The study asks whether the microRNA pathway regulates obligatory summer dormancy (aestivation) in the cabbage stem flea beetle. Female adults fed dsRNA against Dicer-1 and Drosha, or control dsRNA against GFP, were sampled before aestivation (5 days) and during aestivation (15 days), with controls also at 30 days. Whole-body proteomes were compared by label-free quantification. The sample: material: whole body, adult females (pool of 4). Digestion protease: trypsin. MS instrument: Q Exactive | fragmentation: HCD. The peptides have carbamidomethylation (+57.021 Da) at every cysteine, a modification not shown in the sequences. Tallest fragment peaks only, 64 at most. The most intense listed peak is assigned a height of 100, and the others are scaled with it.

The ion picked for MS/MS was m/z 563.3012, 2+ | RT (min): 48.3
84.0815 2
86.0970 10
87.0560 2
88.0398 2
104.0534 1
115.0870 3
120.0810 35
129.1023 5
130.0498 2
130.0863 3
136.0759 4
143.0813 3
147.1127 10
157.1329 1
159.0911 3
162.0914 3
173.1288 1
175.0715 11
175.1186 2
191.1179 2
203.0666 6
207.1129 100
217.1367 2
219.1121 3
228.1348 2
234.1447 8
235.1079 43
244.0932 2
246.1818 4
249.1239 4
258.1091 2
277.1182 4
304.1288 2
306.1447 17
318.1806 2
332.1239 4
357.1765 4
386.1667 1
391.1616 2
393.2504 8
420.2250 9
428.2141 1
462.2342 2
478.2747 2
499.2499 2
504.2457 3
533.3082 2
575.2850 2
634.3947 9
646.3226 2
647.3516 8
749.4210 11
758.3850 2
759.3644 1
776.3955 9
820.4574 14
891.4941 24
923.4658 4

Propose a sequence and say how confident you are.
SFAADAGLFVK
Confidence: 0.99
Could also be: none

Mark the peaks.
147.11 [y1 +K] | 246.18 [y2 +V] | 393.25 [y3 +F] | 634.39 [y6 +AGL] | 749.42 [y7 +D] | 820.46 [y8 +A] | 891.49 [y9 +A] | 235.11 [b2 +SF] | 306.14 [b3 +A] | 129.10 [y1-H2O] | 130.09 [y1-NH3] | 207.11 [a2] | 115.09 [int AA-CO] | 143.08 [int AA] | 191.12 [int FA-CO] | 219.11 [int FA] | 244.09 [int DAG] | 258.11 [int AAD] | 318.18 [int GLF] | 357.18 [int DAGL] | 84.08 [immonium K-NH3] | 86.10 [immonium L/I] | 88.04 [immonium D] | 120.08 [immonium F]
Further peaks fit a co-eluting peptide: DSFENIWSK (2+), giving 203.07 [b2] | 234.14 [y2] | 420.23 [y3] | 533.31 [y4] | 647.35 [y5] | 776.40 [y6] | 923.47 [y7]